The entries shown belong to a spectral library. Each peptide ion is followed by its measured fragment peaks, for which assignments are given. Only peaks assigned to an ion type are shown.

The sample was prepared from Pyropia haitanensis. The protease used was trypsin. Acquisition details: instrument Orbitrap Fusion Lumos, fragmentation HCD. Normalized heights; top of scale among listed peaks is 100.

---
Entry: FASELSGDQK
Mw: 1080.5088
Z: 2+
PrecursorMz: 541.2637
peak_mz: [120.080,129.103,191.118,219.113,258.147,275.174,388.699,447.224,534.255,647.340,776.373,863.413,934.451]
i: [92,9,71,32,14,15,9,12,43,37,20,100,32]
ann: ["F immonium","y1-H2O","a2","b2","y2-NH3","y2","y7^2","y4","y5","y6","y7","y8","y9"]
Posterior probability: 99%

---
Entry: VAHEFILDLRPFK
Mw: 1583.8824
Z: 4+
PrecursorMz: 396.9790
peak_mz: [147.113,308.175,330.716,338.147,388.235,391.236,437.216,444.774,485.217,547.335,584.286,660.423,775.453,888.529]
i: [60,34,93,52,20,21,32,29,30,35,50,66,100,51]
ann: ["y1","b3","y5^2","AHE internal","y6^2","y3","b4","y7^2","AHEF internal","y4","b5","y5","y6","y7"]
Posterior probability: 99%

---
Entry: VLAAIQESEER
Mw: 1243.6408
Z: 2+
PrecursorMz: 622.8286
peak_mz: [175.119,185.130,185.165,213.160,284.198,304.163,327.240,355.236,433.212,475.173,520.240,649.284,760.318,777.339,890.424,961.463,1032.499,1145.589]
i: [9,7,45,38,27,6,8,18,6,6,13,25,12,60,47,46,100,7]
ann: ["y1","LA internal","a2","b2","b3","y2","a4","b4","y3","ESEE internal","y4","y5","y6-NH3","y6","y7","y8","y9","y10"]
Posterior probability: 99%

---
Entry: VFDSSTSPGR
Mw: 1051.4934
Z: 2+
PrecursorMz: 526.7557
peak_mz: [120.080,175.118,219.149,235.107,247.144,263.103,312.166,329.193,362.171,416.228,517.273,604.308,691.339,788.356,789.340,806.367,935.421,953.437]
i: [29,2,50,4,14,6,7,10,8,9,14,20,43,9,3,100,3,22]
ann: ["F immonium","y1","a2","FD-CO internal","b2","FD internal","y3-NH3","y3","b3","y4","y5","y6","y7","y8-H2O","y8-NH3","y8","y9-H2O","y9"]
Posterior probability: 99%

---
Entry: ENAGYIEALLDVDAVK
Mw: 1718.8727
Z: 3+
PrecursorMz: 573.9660
peak_mz: [147.113,199.181,215.102,226.082,227.177,229.119,246.181,286.140,297.121,314.173,317.220,328.190,330.131,354.143,372.156,401.168,432.249,443.212,507.221,517.210,518.200,531.317,535.220,631.279,646.344,648.312,759.423,777.344,831.364,848.386,872.513,943.548,1072.595]
i: [9,21,5,7,8,7,10,6,6,6,14,5,11,15,5,22,16,5,6,22,16,30,22,15,88,17,100,17,15,13,28,22,10]
ann: ["y1","LL-CO internal","DV internal","b2-H2O","LL internal","LD internal","y2","VDA internal","b3-H2O","IEA internal","y3","LDV internal","DVD internal","b4-H2O","b4","DVDA internal","y4","LDVD internal","a5","b5-H2O","b5-NH3","y5","b5","b6-NH3","y6","b6","y7","b7","b8-NH3","b8","y8","y9","y10"]
Posterior probability: 99%